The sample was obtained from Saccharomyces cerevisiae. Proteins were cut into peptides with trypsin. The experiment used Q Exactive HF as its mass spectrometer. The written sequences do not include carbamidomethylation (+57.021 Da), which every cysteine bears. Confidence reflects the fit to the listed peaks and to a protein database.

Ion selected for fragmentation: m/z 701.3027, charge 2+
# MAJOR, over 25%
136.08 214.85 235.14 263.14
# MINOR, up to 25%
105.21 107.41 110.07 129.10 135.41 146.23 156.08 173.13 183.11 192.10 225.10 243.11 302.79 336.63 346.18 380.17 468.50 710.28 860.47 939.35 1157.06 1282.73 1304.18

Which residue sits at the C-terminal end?
Histidine, written H.

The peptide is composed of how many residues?
12 residues.

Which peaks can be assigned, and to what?
immonium H (110.07), immonium Y (136.08), y1 (156.08), y2-H2O (225.10), a2 (235.14), y2 (243.11), b2 (263.14), b3-H2O (346.18), y3 (380.17), y6 (710.28), y8 (939.35)

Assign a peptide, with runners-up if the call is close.
VYTVDNSQDHSH, 99%